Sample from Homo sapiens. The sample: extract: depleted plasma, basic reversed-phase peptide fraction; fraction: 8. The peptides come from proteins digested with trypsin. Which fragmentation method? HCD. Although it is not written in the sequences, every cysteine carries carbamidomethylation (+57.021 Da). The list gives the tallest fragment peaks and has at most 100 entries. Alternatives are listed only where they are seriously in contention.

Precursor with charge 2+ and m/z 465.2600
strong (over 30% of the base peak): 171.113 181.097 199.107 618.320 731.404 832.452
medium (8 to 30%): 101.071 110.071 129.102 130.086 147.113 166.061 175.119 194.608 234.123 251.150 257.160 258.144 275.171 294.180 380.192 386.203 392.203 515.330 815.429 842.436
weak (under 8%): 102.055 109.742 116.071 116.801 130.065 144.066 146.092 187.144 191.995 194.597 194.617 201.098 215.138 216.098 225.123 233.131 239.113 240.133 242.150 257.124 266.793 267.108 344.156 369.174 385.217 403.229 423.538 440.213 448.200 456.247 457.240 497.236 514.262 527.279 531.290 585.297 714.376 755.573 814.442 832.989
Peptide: PTLSQQQK
Estimated confidence: 90%
Modified residues: none | Calculated monoisotopic mass: 928.4978 Da | Species: Homo sapiens | Neutral mass: 928.505 Da | Order not shown by the fragments: none
Explained peaks:
* 147.113 = y1 +K
* 275.171 = y2 +Q
* 403.229 = y3 +Q
* 531.290 = y4 +Q
* 618.320 = y5 +S
* 731.404 = y6 +L
* 832.452 = y7 +T
* 199.107 = b2 +PT
* 527.279 = b5 +LSQ
* 129.102 = y1-H2O
* 130.086 = y1-NH3
* 257.160 = y2-H2O
* 258.144 = y2-NH3
* 385.217 = y3-H2O
* 386.203 = y3-NH3
* 514.262 = y4-NH3
* 714.376 = y6-NH3
* 814.442 = y7-H2O
* 815.429 = y7-NH3
* 181.097 = b2-H2O
* 294.180 = b3-H2O
* 171.113 = a2
* 456.247 = precursor-H2O++
* 187.144 = internal TL-CO
* 215.138 = internal TL
* 216.098 = internal SQ
* 257.124 = internal QQ
* 344.156 = internal SQQ
* 457.240 = internal LSQQ
* 101.071 = imm. Q